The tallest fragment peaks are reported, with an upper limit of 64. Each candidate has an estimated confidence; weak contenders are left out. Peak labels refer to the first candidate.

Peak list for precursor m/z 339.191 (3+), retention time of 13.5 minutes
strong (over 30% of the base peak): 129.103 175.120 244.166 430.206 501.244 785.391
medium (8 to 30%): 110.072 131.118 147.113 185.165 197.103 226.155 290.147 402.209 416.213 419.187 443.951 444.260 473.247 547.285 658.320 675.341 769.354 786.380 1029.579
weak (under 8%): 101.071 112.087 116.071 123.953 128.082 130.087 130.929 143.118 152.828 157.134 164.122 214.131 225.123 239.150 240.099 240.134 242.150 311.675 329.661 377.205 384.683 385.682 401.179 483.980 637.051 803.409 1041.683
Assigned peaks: 175.120: y1+ +R, 290.147: y2+ +D, 419.187: y3+ +E, 547.285: y4+ +K, 675.341: y5+ +Q, 803.409: y6+ +Q, 402.209: y6++, 401.179: y3-H2O+, 658.320: y5-NH3+, 329.661: y5-NH3++, 785.391: y6-H2O+, 786.380: y6-NH3+, 185.165: a2+, 101.071: imm(Q), 112.087: imm(R-NH3)
Proposed sequence: VLQQKEDR
Conf.: confident
Monoisotopic mass: 1014.5458 Da
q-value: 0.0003
Stretches of unproven order: V1-L2

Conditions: Recorded for this sample: material: cell pellet. Digestion of the proteins employed trypsin. Source instrument: Q Exactive.